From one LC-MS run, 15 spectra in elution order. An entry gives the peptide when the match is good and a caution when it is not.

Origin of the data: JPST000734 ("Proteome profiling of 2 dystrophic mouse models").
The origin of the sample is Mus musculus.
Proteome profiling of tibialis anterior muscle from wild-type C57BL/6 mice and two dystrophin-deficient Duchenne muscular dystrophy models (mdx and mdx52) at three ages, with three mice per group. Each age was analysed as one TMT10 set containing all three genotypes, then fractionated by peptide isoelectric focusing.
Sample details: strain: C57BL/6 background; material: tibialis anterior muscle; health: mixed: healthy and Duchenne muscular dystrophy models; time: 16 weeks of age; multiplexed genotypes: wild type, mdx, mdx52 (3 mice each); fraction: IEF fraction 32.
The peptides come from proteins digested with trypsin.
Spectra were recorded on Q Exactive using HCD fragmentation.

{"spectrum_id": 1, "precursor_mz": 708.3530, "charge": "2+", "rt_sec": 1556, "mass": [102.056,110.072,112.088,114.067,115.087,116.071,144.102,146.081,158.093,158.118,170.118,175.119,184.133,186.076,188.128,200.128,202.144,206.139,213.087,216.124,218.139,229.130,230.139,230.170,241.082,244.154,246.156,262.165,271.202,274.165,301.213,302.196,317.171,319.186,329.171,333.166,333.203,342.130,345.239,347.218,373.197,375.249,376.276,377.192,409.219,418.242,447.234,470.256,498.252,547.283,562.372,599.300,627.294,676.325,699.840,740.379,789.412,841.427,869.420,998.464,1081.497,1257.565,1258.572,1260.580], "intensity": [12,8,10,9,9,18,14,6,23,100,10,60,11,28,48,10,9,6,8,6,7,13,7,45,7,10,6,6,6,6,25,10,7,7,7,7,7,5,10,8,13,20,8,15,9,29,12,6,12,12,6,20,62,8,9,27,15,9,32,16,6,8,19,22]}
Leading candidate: [TMT6plex]-D[Dehydrated]GNELEETAAR
Confidence: highly likely
Alternatives: -
Molecular formula: C55[13C]4H95N16[15N]O23; Monoisotopic mass: 1414.6891 Da; Bonds covered: 7 of 10
Peak labels: 175.12 = y1+; 246.16 = y2+; 418.24 = y4+; 547.28 = y5+; 676.33 = y6+; 789.41 = y7+; 498.25 = b3+; 627.29 = b4+; 740.38 = b5+; 869.42 = b6+; 998.46 = b7+; 158.09 = y1-NH3+; 229.13 = y2-NH3+; 1081.50 = b8-H2O+; 470.26 = a3+; 599.30 = a4+; 841.43 = a6+; 699.84 = parent-NH3++; 102.06 = E immonium; 112.09 = R-NH3 immonium; 230.17 = whole tag

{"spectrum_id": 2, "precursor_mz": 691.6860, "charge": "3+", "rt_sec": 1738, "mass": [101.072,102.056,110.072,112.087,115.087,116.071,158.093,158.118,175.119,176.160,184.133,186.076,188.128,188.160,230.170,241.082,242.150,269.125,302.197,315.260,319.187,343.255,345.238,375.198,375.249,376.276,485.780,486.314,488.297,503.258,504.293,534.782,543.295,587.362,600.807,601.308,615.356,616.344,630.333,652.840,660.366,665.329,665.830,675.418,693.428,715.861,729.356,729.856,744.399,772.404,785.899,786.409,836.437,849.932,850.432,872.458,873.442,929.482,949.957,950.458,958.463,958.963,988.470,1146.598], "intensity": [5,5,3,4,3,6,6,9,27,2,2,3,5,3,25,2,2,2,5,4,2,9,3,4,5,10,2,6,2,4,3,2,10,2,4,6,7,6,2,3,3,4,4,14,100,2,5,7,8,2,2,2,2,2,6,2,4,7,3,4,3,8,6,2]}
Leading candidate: [TMT6plex]-LE[Methyl]EEEDRGQQLQAER
Confidence: highly likely
Alternatives: -
Molecular formula: C82[13C]4H142N25[15N]O33; Monoisotopic mass: 2072.0337 Da; Bonds covered: 13 of 14
Peak labels: 175.12 = y1+; 375.20 = y3+; 503.26 = y4+; 616.34 = y5+; 872.46 = y7+; 929.48 = y8+; 543.30 = y9++; 600.81 = y10++; 729.86 = y12++; 343.26 = b1+; 486.31 = b2+; 615.36 = b3+; 744.40 = b4+; 873.44 = b5+; 988.47 = b6+; 665.33 = b9++; 729.36 = b10++; 785.90 = b11++; 849.93 = b12++; 158.09 = y1-NH3+; 534.78 = y9-NH3++; 315.26 = a1+; 587.36 = a3+; 101.07 = Q immonium; 102.06 = E immonium; 112.09 = R-NH3 immonium; 230.17 = whole tag; 601.31 = y10++ iso1; 665.83 = b9++ iso1

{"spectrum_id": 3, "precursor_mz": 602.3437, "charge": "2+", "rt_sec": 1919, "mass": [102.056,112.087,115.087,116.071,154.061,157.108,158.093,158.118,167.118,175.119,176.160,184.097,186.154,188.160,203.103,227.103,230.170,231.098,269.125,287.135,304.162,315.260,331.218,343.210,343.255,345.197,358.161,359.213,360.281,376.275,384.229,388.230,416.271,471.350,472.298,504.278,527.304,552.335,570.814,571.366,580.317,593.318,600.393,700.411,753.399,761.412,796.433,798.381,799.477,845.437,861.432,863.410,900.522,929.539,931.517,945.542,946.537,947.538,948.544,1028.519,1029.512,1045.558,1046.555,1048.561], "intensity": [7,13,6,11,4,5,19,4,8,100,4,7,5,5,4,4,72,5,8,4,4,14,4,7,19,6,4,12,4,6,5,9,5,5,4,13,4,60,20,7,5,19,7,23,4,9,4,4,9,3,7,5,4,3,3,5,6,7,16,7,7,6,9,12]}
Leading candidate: [TMT6plex]-IK[Succinyl]EVTER
Confidence: highly likely
Alternatives: -
Molecular formula: C49[13C]4H91N12[15N]O18; Monoisotopic mass: 1202.6710 Da; Bonds covered: 6 of 6
Peak labels: 175.12 = y1+; 304.16 = y2+; 504.28 = y4+; 861.43 = y6+; 343.26 = b1+; 571.37 = b2+; 700.41 = b3+; 799.48 = b4+; 900.52 = b5+; 157.11 = y1-H2O+; 158.09 = y1-NH3+; 287.14 = y2-NH3+; 315.26 = a1+; 102.06 = E immonium; 112.09 = R-NH3 immonium; 230.17 = whole tag

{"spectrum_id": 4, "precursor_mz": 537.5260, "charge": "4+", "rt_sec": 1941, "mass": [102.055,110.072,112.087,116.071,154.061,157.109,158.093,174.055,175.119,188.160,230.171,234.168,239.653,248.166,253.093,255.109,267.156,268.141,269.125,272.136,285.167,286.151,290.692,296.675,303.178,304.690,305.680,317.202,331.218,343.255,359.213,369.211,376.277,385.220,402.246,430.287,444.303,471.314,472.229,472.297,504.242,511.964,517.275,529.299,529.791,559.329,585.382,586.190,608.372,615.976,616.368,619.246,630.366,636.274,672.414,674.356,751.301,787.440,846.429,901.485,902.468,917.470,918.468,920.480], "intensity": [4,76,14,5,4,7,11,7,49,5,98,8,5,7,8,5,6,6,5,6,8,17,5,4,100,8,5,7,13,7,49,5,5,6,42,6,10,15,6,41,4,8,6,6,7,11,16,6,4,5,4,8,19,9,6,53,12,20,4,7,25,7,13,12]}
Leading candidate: [TMT6plex]-EILSDDK[TMT6plex]HDW[Dioxidation]DQR
Confidence: highly likely
Alternatives: -
Molecular formula: C86[13C]8H145N23[15N]2O32; Monoisotopic mass: 2146.0697 Da; Bonds covered: 11 of 12
Peak labels: 175.12 = y1+; 303.18 = y2+; 636.27 = y4+; 751.30 = y5+; 359.21 = b1+; 472.30 = b2+; 585.38 = b3+; 672.41 = b4+; 787.44 = b5+; 902.47 = b6+; 630.37 = b7++; 157.11 = y1-H2O+; 158.09 = y1-NH3+; 285.17 = y2-H2O+; 286.15 = y2-NH3+; 619.25 = y4-NH3+; 331.22 = a1+; 444.30 = a2+; 253.09 = internal HD; 586.19 = internal HDW[Dioxidation]D; 102.06 = E immonium; 110.07 = H immonium; 112.09 = R-NH3 immonium; 230.17 = whole tag

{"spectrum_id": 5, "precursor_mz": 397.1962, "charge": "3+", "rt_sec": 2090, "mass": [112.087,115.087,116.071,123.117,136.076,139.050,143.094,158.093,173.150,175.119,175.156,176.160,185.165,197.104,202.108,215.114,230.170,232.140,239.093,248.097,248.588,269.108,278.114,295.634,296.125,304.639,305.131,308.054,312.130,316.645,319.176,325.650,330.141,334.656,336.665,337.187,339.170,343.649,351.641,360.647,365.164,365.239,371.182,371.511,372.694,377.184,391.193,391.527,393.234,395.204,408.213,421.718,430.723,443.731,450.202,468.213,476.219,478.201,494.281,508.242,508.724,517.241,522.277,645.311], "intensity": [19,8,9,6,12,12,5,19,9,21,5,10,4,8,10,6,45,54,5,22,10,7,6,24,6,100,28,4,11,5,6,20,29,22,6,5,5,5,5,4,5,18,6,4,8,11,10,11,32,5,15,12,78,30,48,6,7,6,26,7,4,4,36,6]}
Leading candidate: [TMT6plex]-YEIVADGR, carrying a calcium ion in place of two protons (+37.947 Da) at an undetermined site
Confidence: highly likely
Alternatives: -
Peak labels: 175.12 = y1+; 232.14 = y2+; 278.11 = y5++; 334.66 = y6++; 393.23 = b1+; 522.28 = b2+; 158.09 = y1-NH3+; 215.11 = y2-NH3+; 269.11 = y5-H2O++; 325.65 = y6-H2O++; 365.24 = a1+; 494.28 = a2+; 391.19 = parent-H2O+++; 112.09 = R-NH3 immonium; 136.08 = Y immonium; 230.17 = whole tag; 391.53 = parent-H2O+++ iso1

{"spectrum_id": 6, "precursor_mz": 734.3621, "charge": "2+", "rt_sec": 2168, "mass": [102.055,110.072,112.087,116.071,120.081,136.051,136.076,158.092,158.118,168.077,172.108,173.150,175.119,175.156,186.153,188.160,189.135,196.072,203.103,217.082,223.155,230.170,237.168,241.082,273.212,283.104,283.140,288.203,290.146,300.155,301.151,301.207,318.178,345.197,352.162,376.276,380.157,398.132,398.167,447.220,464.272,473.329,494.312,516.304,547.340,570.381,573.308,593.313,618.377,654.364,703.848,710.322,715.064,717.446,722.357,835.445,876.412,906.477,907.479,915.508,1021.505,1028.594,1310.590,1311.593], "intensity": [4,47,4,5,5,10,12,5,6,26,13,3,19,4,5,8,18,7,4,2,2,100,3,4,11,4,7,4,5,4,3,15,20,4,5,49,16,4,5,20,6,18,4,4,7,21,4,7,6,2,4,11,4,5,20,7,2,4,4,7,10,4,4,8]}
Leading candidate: [TMT6plex]-AYEEIADEE[Methyl]R
Confidence: highly likely
Alternatives: -
Molecular formula: C60[13C]4H99N14[15N]O24; Monoisotopic mass: 1466.7092 Da; Bonds covered: 9 of 9
Peak labels: 175.12 = y1+; 318.18 = y2+; 447.22 = y3+; 301.21 = b1+; 464.27 = b2+; 593.31 = b3+; 722.36 = b4+; 835.45 = b5+; 906.48 = b6+; 1021.51 = b7+; 158.09 = y1-NH3+; 301.15 = y2-NH3+; 273.21 = a1+; 300.16 = internal IAD; 102.06 = E immonium; 112.09 = R-NH3 immonium; 136.08 = Y immonium; 230.17 = whole tag; 907.48 = b6+ iso1

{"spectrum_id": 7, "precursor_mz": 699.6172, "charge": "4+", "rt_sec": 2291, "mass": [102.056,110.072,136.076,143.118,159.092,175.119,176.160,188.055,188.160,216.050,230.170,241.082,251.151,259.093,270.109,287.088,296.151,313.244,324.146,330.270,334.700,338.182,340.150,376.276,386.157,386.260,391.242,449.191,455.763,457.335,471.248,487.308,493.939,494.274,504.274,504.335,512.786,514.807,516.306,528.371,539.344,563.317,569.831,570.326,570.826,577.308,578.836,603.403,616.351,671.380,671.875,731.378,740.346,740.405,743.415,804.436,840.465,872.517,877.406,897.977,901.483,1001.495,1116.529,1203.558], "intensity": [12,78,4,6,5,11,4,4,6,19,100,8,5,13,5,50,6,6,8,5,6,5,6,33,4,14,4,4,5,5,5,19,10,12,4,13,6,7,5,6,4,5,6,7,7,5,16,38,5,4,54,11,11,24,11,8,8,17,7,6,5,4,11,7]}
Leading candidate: [TMT6plex]-DAVK[Succinyl]EEDSLHWQRPGDVQK[TMT6plex]
Confidence: highly likely
Alternatives: -
Molecular formula: C116[13C]8H193N31[15N]2O40; Monoisotopic mass: 2794.4292 Da; Bonds covered: 11 of 18
Peak labels: 376.28 = y1+; 504.34 = y2+; 603.40 = y3+; 514.81 = y7++; 578.84 = y8++; 671.88 = y9++; 740.41 = y10++; 493.94 = y10+++; 840.47 = y12++; 897.98 = y13++; 743.42 = b4+; 1001.50 = b6+; 1116.53 = b7+; 1203.56 = b8+; 569.83 = y8-H2O++; 570.33 = y8-NH3++; 487.31 = a3+; 241.08 = internal EE-H2O; 251.15 = internal LH; 259.09 = internal EE; 270.11 = internal PGD; 296.15 = internal HW-CO; 324.15 = internal HW; 338.18 = internal SLH; 471.25 = internal WQR; 102.06 = E immonium; 110.07 = H immonium; 159.09 = W immonium; 230.17 = whole tag; 494.27 = y10+++ iso1; 570.83 = y8-NH3++ iso1

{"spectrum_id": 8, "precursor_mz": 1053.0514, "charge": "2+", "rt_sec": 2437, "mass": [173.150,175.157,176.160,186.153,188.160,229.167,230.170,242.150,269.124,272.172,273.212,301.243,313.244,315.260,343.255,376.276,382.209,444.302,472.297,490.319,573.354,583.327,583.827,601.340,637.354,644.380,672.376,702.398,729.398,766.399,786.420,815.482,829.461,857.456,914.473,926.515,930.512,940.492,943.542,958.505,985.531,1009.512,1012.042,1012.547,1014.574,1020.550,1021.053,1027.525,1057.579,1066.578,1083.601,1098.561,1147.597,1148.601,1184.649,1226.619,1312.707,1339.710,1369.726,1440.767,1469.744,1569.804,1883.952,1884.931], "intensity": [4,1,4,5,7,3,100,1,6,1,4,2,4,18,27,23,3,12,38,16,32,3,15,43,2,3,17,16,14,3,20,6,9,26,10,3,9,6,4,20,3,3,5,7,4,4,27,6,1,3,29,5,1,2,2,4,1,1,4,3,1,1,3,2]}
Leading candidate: [TMT6plex]-LEEAGGATS[Dehydrated]AQIEM[Oxidation]NK[TMT6plex]
Confidence: highly likely
Alternatives: -
Molecular formula: C83[13C]8H151N21[15N]2O31S; Monoisotopic mass: 2104.0876 Da; Bonds covered: 15 of 15
Peak labels: 376.28 = y1+; 490.32 = y2+; 637.35 = y3+; 766.40 = y4+; 1147.60 = y8+; 343.26 = b1+; 472.30 = b2+; 601.34 = b3+; 672.38 = b4+; 729.40 = b5+; 786.42 = b6+; 857.46 = b7+; 958.51 = b8+; 1027.53 = b9+; 1098.56 = b10+; 1226.62 = b11+; 1339.71 = b12+; 573.35 = y3-CH4SO+; 702.40 = y4-CH4SO+; 815.48 = y5-CH4SO+; 943.54 = y6-CH4SO+; 1014.57 = y7-CH4SO+; 1083.60 = y8-CH4SO+; 1184.65 = y9-CH4SO+; 1312.71 = y11-CH4SO+; 1369.73 = y12-CH4SO+; 1440.77 = y13-CH4SO+; 1569.80 = y14-CH4SO+; 583.33 = b3-H2O+; 940.49 = b8-H2O+; 1009.51 = b9-H2O+; 315.26 = a1+; 444.30 = a2+; 644.38 = a4+; 829.46 = a7+; 930.51 = a8+; 1021.05 = parent-CH4SO++; 242.15 = internal QI; 269.12 = internal S[Dehydrated]AQ; 382.21 = internal S[Dehydrated]AQI; 230.17 = whole tag; 1148.60 = y8+ iso1

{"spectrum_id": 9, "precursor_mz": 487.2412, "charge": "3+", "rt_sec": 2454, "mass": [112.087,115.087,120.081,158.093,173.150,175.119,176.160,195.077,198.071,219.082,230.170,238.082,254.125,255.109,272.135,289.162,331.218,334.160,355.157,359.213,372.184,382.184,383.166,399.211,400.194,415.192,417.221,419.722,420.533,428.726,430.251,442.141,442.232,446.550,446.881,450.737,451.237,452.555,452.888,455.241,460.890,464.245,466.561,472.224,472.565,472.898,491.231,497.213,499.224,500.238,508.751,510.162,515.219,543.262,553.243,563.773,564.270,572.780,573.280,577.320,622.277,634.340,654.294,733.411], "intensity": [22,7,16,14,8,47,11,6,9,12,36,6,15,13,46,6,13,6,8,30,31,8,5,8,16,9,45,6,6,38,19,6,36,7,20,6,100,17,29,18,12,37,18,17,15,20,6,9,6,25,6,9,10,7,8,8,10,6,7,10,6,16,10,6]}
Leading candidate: [TMT6plex]-EAFTVIDQNR + a calcium ion in place of two protons (+37.947 Da) (site open)
Confidence: highly likely
Alternatives: -
Peak labels: 175.12 = y1+; 289.16 = y2+; 417.22 = y3+; 359.21 = b1+; 430.25 = b2+; 577.32 = b3+; 158.09 = y1-NH3+; 272.14 = y2-NH3+; 399.21 = y3-H2O+; 400.19 = y3-NH3+; 383.17 = y6-NH3++; 331.22 = a1+; 112.09 = R-NH3 immonium; 120.08 = F immonium; 230.17 = whole tag

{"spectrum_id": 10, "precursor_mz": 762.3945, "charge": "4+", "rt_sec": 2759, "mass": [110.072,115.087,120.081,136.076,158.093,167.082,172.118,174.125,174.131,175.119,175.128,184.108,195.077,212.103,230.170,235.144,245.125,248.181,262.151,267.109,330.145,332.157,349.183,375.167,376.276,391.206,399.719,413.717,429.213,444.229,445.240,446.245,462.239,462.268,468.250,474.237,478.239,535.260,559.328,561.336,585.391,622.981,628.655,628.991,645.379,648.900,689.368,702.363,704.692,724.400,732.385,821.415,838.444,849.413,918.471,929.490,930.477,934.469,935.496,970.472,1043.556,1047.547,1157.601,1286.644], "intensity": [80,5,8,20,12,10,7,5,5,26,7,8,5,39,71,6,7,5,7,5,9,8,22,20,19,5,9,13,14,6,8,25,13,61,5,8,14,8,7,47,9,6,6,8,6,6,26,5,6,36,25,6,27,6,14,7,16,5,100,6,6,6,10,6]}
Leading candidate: none found

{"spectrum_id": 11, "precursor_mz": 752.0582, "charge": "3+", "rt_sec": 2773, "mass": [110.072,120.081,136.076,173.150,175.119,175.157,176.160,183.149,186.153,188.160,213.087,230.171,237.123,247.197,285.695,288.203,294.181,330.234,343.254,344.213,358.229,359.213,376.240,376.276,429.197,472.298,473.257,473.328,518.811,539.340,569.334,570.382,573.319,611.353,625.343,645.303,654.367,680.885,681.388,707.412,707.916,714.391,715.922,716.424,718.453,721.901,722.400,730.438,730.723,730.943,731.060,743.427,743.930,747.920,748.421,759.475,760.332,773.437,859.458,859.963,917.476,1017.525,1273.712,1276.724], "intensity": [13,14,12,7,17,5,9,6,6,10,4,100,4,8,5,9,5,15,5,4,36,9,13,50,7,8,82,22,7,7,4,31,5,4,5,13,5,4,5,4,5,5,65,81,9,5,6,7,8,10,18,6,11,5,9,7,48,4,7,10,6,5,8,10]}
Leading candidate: [TMT6plex]-QN[Deamidated]GDDPLM[Oxidation]TYRFPPK[TMT6plex]
Confidence: highly likely
Alternatives: -
Molecular formula: C95[13C]8H158N22[15N]2O30S; Monoisotopic mass: 2253.1505 Da; Bonds covered: 9 of 14
Peak labels: 376.28 = y1+; 473.33 = y2+; 570.38 = y3+; 285.70 = y3++; 518.81 = y6++; 569.33 = y7++; 747.92 = y10++; 358.23 = b1+; 473.26 = b2+; 645.30 = b4+; 760.33 = b5+; 715.92 = y10-CH4SO++; 330.23 = a1+; 730.72 = parent-CH4SO+++; 120.08 = F immonium; 136.08 = Y immonium; 230.17 = whole tag; 716.42 = y10-CH4SO++ iso1; 731.06 = parent-CH4SO+++ iso1; 748.42 = y10++ iso1

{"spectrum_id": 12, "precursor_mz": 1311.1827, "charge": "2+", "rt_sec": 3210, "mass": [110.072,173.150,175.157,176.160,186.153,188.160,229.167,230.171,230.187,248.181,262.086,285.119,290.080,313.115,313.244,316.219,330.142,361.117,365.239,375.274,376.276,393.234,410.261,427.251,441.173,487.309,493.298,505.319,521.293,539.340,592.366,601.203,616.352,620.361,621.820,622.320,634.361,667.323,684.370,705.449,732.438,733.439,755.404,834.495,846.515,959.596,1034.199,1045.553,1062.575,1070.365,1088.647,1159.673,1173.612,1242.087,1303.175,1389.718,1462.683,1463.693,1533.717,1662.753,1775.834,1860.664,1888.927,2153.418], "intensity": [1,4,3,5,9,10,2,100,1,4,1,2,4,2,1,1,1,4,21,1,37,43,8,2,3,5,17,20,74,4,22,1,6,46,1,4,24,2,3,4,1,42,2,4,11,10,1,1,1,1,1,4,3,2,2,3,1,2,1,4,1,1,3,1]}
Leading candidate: [TMT6plex]-YQVITN[Ammonia-loss]GGQC[Carbamidomethyl]EAELIVEEK[TMT6plex]
Confidence: about even
Alternatives: [TMT6plex]-YQVITNGGQ[Ammonia-loss]C[Carbamidomethyl]EAELIVEEK[TMT6plex] (less likely)
These differ only in where the modification sits.
Peak labels, assuming the first: 376.28 = y1+; 505.32 = y2+; 634.36 = y3+; 846.52 = y5+; 959.60 = y6+; 1088.65 = y7+; 1159.67 = y8+; 393.23 = b1+; 521.29 = b2+; 620.36 = b3+; 733.44 = b4+; 834.50 = b5+; 1045.55 = b8+; 1173.61 = b9+; 1462.68 = b11+; 1533.72 = b12+; 1662.75 = b13+; 1775.83 = b14+; 1888.93 = b15+; 487.31 = y2-H2O+; 616.35 = y3-H2O+; 365.24 = a1+; 493.30 = a2+; 592.37 = a3+; 705.45 = a4+; 262.09 = internal C[Carbamidomethyl]E-CO; 290.08 = internal C[Carbamidomethyl]E; 313.12 = internal TN[Ammonia-loss]GG; 361.12 = internal C[Carbamidomethyl]EA; 230.17 = whole tag; 1463.69 = b11+ iso1

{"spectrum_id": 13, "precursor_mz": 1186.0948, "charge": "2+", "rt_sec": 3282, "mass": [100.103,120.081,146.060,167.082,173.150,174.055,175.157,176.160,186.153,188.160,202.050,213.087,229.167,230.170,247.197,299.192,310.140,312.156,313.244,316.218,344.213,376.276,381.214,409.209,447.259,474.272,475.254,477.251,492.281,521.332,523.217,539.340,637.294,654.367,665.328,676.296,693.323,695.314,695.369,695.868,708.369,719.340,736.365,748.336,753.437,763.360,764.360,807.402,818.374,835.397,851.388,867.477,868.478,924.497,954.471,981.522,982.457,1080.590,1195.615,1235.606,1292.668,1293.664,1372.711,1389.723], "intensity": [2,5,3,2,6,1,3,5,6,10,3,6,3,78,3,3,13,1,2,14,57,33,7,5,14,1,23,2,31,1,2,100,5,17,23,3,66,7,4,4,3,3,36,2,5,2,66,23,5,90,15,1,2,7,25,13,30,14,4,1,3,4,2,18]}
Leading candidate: [TMT6plex]-NMW[Dioxidation]AAFPPDVGGNVDYK[TMT6plex]
Confidence: highly likely
Alternatives: -
Molecular formula: C102[13C]8H161N23[15N]2O31S; Monoisotopic mass: 2370.1720 Da; Bonds covered: 16 of 16
Peak labels: 376.28 = y1+; 539.34 = y2+; 654.37 = y3+; 753.44 = y4+; 867.48 = y5+; 924.50 = y6+; 981.52 = y7+; 1080.59 = y8+; 1195.62 = y9+; 1292.67 = y10+; 1389.72 = y11+; 695.37 = y11++; 344.21 = b1+; 475.25 = b2+; 693.32 = b3+; 764.36 = b4+; 835.40 = b5+; 982.46 = b6+; 521.33 = y2-H2O+; 676.30 = b3-NH3+; 818.37 = b5-NH3+; 316.22 = a1+; 447.26 = a2+; 665.33 = a3+; 736.37 = a4+; 807.40 = a5+; 954.47 = a6+; 213.09 = internal PD; 310.14 = internal PPD; 312.16 = internal PDV; 409.21 = internal PPDV; 120.08 = F immonium; 230.17 = whole tag; 695.87 = y11++ iso1; 1293.66 = y10+ iso1

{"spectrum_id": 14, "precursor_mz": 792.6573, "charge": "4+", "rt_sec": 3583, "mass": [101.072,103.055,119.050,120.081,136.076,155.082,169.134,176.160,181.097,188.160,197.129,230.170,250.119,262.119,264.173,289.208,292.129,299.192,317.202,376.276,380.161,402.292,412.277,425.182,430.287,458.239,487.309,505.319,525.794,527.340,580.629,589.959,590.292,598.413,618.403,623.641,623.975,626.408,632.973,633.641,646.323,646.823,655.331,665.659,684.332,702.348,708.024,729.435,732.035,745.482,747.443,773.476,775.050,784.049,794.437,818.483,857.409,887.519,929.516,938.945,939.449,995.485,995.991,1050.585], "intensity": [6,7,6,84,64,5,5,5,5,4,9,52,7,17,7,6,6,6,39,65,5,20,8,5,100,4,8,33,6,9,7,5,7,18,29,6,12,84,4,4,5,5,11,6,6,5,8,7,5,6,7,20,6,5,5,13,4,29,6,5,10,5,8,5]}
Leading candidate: [TMT6plex]-SIPVFNYQLYFQEPGVAEAELEK[TMT6plex] with a calcium ion in place of two protons (+37.947 Da) (unlocalised)
Confidence: highly likely
Alternatives: -
Peak labels: 376.28 = y1+; 505.32 = y2+; 618.40 = y3+; 747.44 = y4+; 818.48 = y5+; 857.41 = y13++; 938.95 = y14++; 995.49 = y15++; 317.20 = b1+; 430.29 = b2+; 527.34 = b3+; 626.41 = b4+; 773.48 = b5+; 887.52 = b6+; 1050.59 = b7+; 487.31 = y2-H2O+; 729.44 = y4-H2O+; 929.52 = y6-H2O+; 412.28 = b2-H2O+; 289.21 = a1+; 402.29 = a2+; 598.41 = a4+; 745.48 = a5+; 155.08 = internal PG; 169.13 = internal PV-CO; 197.13 = internal PV; 262.12 = internal FN; 292.13 = internal YQ; 425.18 = internal FNY; 458.24 = internal PVFN; 101.07 = Q immonium; 120.08 = F immonium; 136.08 = Y immonium; 230.17 = whole tag; 939.45 = y14++ iso1; 995.99 = y15++ iso1

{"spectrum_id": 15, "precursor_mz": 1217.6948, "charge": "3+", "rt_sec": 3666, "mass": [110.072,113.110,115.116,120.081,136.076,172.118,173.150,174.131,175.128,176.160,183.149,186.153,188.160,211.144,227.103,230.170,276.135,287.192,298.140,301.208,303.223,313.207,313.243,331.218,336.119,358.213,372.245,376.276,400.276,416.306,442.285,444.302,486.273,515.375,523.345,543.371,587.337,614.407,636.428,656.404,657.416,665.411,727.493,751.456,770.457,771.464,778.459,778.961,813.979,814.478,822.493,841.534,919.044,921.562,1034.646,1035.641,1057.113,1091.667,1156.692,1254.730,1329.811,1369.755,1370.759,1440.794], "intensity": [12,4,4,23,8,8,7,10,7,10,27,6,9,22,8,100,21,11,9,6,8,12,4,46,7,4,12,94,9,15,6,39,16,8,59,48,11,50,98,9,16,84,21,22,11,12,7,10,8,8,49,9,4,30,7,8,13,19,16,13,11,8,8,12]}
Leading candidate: [TMT6plex]-TIVAINK[TMT6plex]DP[Oxidation]EAPIFQVADYGIVADLFK[TMT6plex]
Confidence: about even
Alternatives: -
Peak labels: 376.28 = y1+; 523.35 = y2+; 636.43 = y3+; 751.46 = y4+; 822.49 = y5+; 921.56 = y6+; 1034.65 = y7+; 1091.67 = y8+; 1254.73 = y9+; 1369.76 = y10+; 1440.79 = y11+; 331.22 = b1+; 444.30 = b2+; 543.37 = b3+; 614.41 = b4+; 727.49 = b5+; 841.53 = b6+; 657.42 = b8++; 778.46 = b10++; 813.98 = b11++; 919.04 = b13++; 303.22 = a1+; 416.31 = a2+; 515.38 = a3+; 183.15 = internal PI-CO; 211.14 = internal PI; 276.14 = internal FQ; 298.14 = internal EAP; 336.12 = internal DYG; 358.21 = internal PIF; 486.27 = internal PIFQ; 587.34 = internal NK[TMT6plex]D; 120.08 = F immonium; 136.08 = Y immonium; 230.17 = whole tag; 778.96 = b10++ iso1; 814.48 = b11++ iso1; 1035.64 = y7+ iso1; 1370.76 = y10+ iso1